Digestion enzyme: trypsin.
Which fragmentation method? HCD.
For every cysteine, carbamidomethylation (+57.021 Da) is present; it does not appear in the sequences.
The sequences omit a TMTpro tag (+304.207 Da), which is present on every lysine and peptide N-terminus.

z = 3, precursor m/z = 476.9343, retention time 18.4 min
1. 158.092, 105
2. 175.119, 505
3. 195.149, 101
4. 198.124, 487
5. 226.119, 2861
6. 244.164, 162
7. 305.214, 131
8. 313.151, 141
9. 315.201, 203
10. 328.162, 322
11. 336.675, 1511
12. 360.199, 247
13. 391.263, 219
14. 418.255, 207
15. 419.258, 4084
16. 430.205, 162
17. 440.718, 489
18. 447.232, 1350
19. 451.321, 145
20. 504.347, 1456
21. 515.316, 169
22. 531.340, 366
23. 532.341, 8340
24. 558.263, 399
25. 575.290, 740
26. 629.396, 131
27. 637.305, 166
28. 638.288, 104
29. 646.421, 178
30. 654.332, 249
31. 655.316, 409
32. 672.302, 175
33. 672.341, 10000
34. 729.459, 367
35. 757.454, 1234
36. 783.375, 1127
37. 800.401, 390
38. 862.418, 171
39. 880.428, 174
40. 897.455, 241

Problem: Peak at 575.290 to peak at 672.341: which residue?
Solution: Taking the difference yields 97.051, in agreement with proline (P), residue mass 97.053.

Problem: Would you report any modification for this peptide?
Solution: No.

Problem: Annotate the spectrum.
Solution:
672.341: y6
532.341: b2
419.258: b1
226.119: internal PQ
336.675: y6++
504.347: a2
447.232: y4
757.454: b4
783.375: y7-NH3
575.290: y5
175.119: y1
440.718: y8-NH3++
198.124: internal PQ-CO
655.316: y6-NH3
558.263: y5-NH3
800.401: y7
729.459: a4
328.162: y6-NH3++
654.332: y6-H2O
360.199: y3
897.455: y8
391.263: a1
880.428: y8-NH3
515.316: b2-NH3
430.205: y4-NH3
313.151: internal PQS
305.214: intact tag
629.396: b3
158.092: y1-NH3

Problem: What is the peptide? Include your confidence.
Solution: NLPQPQSGQR
Match probability: 99%

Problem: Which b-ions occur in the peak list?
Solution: b1, b2, b3 and b4.